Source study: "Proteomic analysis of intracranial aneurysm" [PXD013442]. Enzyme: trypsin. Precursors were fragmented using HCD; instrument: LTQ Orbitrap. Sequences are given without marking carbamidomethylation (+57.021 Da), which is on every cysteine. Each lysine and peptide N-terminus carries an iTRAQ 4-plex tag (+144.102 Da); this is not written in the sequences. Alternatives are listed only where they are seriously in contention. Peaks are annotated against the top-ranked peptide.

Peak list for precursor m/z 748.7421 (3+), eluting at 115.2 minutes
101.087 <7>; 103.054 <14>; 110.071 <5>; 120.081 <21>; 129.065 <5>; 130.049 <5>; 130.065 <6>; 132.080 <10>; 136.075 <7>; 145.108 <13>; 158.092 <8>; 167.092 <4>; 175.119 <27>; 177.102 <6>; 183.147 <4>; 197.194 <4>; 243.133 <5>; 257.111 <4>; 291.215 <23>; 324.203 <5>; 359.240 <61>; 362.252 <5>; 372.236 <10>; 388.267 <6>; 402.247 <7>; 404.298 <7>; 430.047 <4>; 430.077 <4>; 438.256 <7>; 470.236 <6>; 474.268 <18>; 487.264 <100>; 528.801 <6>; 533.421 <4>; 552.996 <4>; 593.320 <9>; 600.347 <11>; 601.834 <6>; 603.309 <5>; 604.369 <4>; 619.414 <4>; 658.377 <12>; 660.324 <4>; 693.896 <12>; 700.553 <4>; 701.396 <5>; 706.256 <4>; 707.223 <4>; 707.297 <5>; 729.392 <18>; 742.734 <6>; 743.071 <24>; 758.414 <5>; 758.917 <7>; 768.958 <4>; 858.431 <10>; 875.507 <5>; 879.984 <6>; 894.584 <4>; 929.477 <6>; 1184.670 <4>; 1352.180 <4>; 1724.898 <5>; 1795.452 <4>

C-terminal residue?
Arginine [R].

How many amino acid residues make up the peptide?
Residue count: 17.

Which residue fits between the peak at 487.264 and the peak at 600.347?
The gap equals 113.083 and corresponds to leucine or isoleucine (L/I), which has a residue mass of 113.084.

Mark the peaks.
487.264 -> b3; 359.240 -> y3; 175.119 -> y1; 743.071 -> parent-NH3+++; 729.392 -> b5; 474.268 -> y4; 145.108 -> tag ion; 658.377 -> y10++; 693.896 -> y11++; 600.347 -> b4; 372.236 -> b2; 858.431 -> b6; 593.320 -> y9-NH3++; 158.092 -> y1-NH3; 758.917 -> y12++ isotope; 438.256 -> y6++; 402.247 -> int(KE); 742.734 -> parent-H2O+++; 601.834 -> y9++; 929.477 -> b7; 528.801 -> y8-H2O++; 470.236 -> b3-NH3; 603.309 -> y5; 758.414 -> y12++; 701.396 -> a5; 243.133 -> int(LE); 875.507 -> y6

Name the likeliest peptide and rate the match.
{"LNDLEEALQQAKEDLAR": "very high"}

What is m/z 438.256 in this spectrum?
That's y6++ at m/z 438.256, in other words the last 6 residues (KEDLAR), charge 2+.

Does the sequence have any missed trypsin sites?
Missed after K12; count 1.

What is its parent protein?
Keratin, type II cytoskeletal 2 epidermal (KRT2, P35908), residues 442 to 458.

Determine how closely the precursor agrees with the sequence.
The calculated value is m/z 748.7406, and the resulting error is +1.9 ppm.